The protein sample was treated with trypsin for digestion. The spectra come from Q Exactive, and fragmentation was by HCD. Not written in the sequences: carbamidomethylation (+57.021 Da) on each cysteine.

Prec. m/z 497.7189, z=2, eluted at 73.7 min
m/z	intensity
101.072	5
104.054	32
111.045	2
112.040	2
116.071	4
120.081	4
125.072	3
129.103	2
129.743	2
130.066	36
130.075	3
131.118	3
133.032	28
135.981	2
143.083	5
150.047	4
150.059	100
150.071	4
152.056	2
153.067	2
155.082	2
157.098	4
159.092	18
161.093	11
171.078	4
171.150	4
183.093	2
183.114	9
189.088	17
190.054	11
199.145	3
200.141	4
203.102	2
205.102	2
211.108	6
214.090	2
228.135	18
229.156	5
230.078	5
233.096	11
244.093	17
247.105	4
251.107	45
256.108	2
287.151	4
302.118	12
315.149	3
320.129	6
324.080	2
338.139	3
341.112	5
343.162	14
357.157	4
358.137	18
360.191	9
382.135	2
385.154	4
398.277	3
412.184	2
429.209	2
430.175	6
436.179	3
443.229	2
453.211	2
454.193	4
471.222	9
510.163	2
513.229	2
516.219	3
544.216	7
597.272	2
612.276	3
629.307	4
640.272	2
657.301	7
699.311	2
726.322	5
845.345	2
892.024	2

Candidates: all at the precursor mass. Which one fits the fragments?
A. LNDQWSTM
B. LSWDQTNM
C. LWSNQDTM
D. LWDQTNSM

(A)

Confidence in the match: very high, 99%
Labelled peaks:
y1: 150.059
y2: 251.107
imm(M): 104.054
int(NDQ): 358.137
b2: 228.135
imm(W): 159.092
int(ST): 189.088
int(DQ): 244.093
b3: 343.162
int(ST-CO): 161.093
y2-H2O: 233.096
b4: 471.222
b5: 657.301
int(NDQW): 544.216
b2-NH3: 211.108
int(DQW): 430.175
y3-H2O: 320.129
imm(Q): 101.072
b6-H2O: 726.322
int(ND): 230.078
int(ST-H2O): 171.078
a5: 629.307
b4-NH3: 454.193
a2: 200.141
int(QW-CO): 287.151
y3: 338.139
int(QW): 315.149
b4-H2O: 453.211
b5-NH3: 640.272
a4: 443.229